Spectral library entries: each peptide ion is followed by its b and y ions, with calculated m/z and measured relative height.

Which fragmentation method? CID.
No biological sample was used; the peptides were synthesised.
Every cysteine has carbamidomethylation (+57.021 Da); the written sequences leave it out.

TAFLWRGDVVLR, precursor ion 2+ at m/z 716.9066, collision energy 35
288.203 24 y2
320.160 88 b3
387.271 33 y3
388.216 10 b6^2+
407.748 10 y7^2+
433.245 26 b4
474.240 8 b8^2+
486.340 953 y4
500.788 18 y8^2+
523.775 8 b9^2+
557.330 36 y9^2+
573.309 8 b10^2+
601.367 42 y5
619.324 19 b5
629.851 8 b11^2+
630.864 63 y10^2+
658.388 262 y6
666.383 47 y11^2+
775.425 95 b6
814.489 12 y7
832.446 15 b7
947.473 999 b8
1000.569 17 y8
1046.542 116 b9
1113.653 6 y9
1145.610 180 b10
1258.694 245 b11
1260.721 9 y10

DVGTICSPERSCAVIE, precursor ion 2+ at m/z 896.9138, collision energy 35
261.145 41 y2
272.124 2 b3
360.213 13 y3
373.172 11 b4
431.250 13 y4
482.232 3 y8^2+
486.256 15 b5
558.261 4 b10^2+
574.274 14 y10^2+
591.281 13 y5
646.286 32 b6
654.290 13 y11^2+
678.313 30 y6
681.792 25 b12^2+
710.832 24 y12^2+
717.311 214 b13^2+
733.319 48 b7
761.355 13 y13^2+
766.845 999 b14^2+
789.866 59 y14^2+
823.387 576 b15^2+
834.414 48 y7
839.400 159 y15^2+
959.414 24 b9
963.456 7 y8
1060.509 88 y9
1115.515 48 b10
1147.541 86 y10
1202.547 35 b11
1307.572 103 y11
1362.578 42 b12
1420.656 18 y12
1433.615 87 b13
1521.704 1 y13
1532.683 222 b14
1578.725 1 y14

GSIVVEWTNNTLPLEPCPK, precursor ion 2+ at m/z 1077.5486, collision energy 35
357.213 2 b4
404.196 1 y3
456.282 4 b5
501.249 171 y4
585.324 9 b6
630.292 77 y5
743.376 11 y6
771.404 19 b7
840.428 999 y7
849.911 5 y14^2+
872.451 14 b8
948.980 6 y16^2+
953.512 78 y8
986.494 27 b9
1005.522 2 y17^2+
1054.560 41 y9
1100.537 20 b10
1168.603 31 y10
1201.585 56 b11
1282.646 61 y11
1314.669 343 b12
1383.694 53 y12
1411.722 3 b13
1524.806 66 b14
1569.773 40 y13
1653.848 114 b15
1698.816 16 y14
1797.884 7 y15
1910.932 16 b17

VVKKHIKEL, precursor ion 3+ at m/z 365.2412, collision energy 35
132.102 22 y1
164.123 1 b3^2+
195.123 1 y3^2+
199.144 99 b2
228.171 38 b4^2+
251.665 12 y4^2+
261.145 9 y2
296.700 62 b5^2+
320.195 369 y5^2+
327.239 41 b3
353.242 71 b6^2+
384.242 40 y6^2+
389.239 57 y3
417.290 147 b7^2+
448.290 866 y7^2+
455.334 69 b4
481.811 85 b8^2+
497.824 999 y8^2+
502.324 74 y4
592.393 4 b5
639.382 67 y5
705.477 10 b6
767.477 30 y6
833.572 2 b7

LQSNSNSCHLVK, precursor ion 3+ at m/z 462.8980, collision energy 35
147.113 16 y1
180.136 2 y3^2+
242.150 155 b2
246.181 17 y2
248.666 4 y4^2+
328.681 7 y5^2+
329.182 16 b3
359.265 5 y3
372.197 8 y6^2+
429.219 17 y7^2+
443.225 32 b4
472.735 11 y8^2+
496.324 9 y4
514.714 6 b9^2+
529.756 70 y9^2+
573.272 999 y10^2+
637.301 164 y11^2+
644.300 5 b6
656.355 14 y5
743.387 14 y6
944.462 2 y8
1058.505 2 y9

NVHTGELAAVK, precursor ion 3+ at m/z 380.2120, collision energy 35
147.113 92 y1
159.113 36 y3^2+
176.092 11 b3^2+
194.631 240 y4^2+
214.119 83 b2
226.616 21 b4^2+
246.181 188 y2
251.173 472 y5^2+
255.127 30 b5^2+
315.695 181 y6^2+
317.218 720 y3
319.648 303 b6^2+
344.205 116 y7^2+
351.178 45 b3
388.255 999 y4
394.729 163 y8^2+
411.709 259 b8^2+
447.227 72 b9^2+
463.259 787 y9^2+
496.762 35 b10^2+
501.340 435 y5
512.793 344 y10^2+
630.382 75 y6
638.289 280 b6
687.404 26 y7
751.373 59 b7
788.451 8 y8
822.410 7 b8
893.448 14 b9